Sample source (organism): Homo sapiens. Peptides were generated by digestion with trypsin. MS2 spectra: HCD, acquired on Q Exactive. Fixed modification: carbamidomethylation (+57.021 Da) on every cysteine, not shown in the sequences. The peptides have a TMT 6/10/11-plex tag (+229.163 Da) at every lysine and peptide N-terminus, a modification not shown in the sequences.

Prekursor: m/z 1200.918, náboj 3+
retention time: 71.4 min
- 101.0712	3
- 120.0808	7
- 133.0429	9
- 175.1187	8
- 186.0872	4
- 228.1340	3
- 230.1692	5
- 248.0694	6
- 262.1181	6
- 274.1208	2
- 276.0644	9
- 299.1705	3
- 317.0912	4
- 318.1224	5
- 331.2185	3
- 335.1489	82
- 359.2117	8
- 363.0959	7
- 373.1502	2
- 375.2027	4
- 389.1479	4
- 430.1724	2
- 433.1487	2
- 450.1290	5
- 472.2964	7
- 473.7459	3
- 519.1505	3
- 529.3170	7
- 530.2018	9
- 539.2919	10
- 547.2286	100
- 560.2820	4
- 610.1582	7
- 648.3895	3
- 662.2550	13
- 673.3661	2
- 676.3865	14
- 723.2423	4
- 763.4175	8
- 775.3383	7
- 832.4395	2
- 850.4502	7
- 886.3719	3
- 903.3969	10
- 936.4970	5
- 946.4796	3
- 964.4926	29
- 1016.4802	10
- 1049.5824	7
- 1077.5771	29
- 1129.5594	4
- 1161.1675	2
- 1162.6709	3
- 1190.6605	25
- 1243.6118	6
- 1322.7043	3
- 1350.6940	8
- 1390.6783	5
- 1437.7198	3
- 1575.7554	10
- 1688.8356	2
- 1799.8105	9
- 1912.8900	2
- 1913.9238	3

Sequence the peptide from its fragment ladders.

Precursor neutral mass is 3599.732 Da (m/z 1200.918, charge state 3+).

The y-ion series, read from the C-terminus, with a start of 19.018 (water plus a proton):
y1 175.1187: +156.1009 = R
y2 335.1489: +160.0302 = C(+57.02)
y4 547.2286: +212.0797 = a gap consistent with D + P
y5 662.2550: +115.0264 = D
y6 775.3383: +113.0833 = L/I
y7 903.3969: +128.0586 = Q
y8 1016.4802: +113.0833 = L/I
y9 1129.5594: +113.0792 = L/I
y10 1243.6118: +114.0524 = N
y11 1390.6783: +147.0665 = F
y13 1575.7554: +185.0771 = a gap consistent with A + N, or G + Q
y14 1688.8356: +113.0802 = L/I
The last y ion falls 1911.90 short of MH+, which corresponds to residues not identified by this step

With a proton (1.007) as the starting point, the b ladder from the N-terminus reads:
b1 359.2117: +358.2044 = E with the terminal +229.16
b2 472.2964: +113.0847 = L/I
b3 529.3170: +57.0206 = G
b4 676.3865: +147.0695 = F
b5 763.4175: +87.0310 = S
b6 850.4502: +87.0327 = S
b7 964.4926: +114.0424 = N
b8 1077.5771: +113.0845 = L/I
b9 1190.6605: +113.0834 = L/I
b10 1350.6940: +160.0335 = C(+57.02)
b11 1437.7198: +87.0258 = S
b 1799.8105: +362.0907 = residues not identified by this step
b 1912.8900: +113.0795 = L/I

Combined: ELGFSSNLLCS<gap 362.0907>LL<gap 185.0771>FNLLQLD<gap 212.0797>CR. These steps give only the mass of each gap. Any L could be I.

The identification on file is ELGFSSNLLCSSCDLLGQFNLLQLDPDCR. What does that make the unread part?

SC(cam)D weighs 362.090, for the gap of 362.0907.
GQ weighs 185.080, for the gap of 185.0771.
PD weighs 212.080, for the gap of 212.0797.
The whole peptide comes to 3599.726 Da, against 3599.732 measured.

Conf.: 99%
Marked peaks: 101.0712 [imm. Q], 120.0808 [imm. F], 133.0429 [imm. C(cam)], 175.1187 [y1], 186.0872 [internal-GQ], 228.1340 [internal-NL], 230.1692 [tag ion], 248.0694 [internal-CS], 262.1181 [internal-FN], 274.1208 [y4++], 276.0644 [internal-CD], 299.1705 [internal-LGQ], 318.1224 [y2-NH3], 331.2185 [a1], 335.1489 [y2], 359.2117 [b1], 363.0959 [internal-SCD], 375.2027 [internal-FNL], 389.1479 [internal-CDL], 433.1487 [y3-NH3], 450.1290 [internal-SSCD], 472.2964 [b2], 529.3170 [b3], 530.2018 [y4-NH3], 547.2286 [y4], 648.3895 [a4], 662.2550 [y5], 676.3865 [b4], 763.4175 [b5], 775.3383 [y6], 832.4395 [b6-H2O], 850.4502 [b6], 886.3719 [y7-NH3], 903.3969 [y7], 936.4970 [a7], 946.4796 [b7-H2O], 964.4926 [b7], 1016.4802 [y8], 1049.5824 [a8], 1077.5771 [b8], 1129.5594 [y9], 1162.6709 [a9], 1190.6605 [b9], 1243.6118 [y10], 1350.6940 [b10], 1390.6783 [y11], 1437.7198 [b11], 1575.7554 [y13], 1688.8356 [y14], 1799.8105 [b14], 1912.8900 [b15]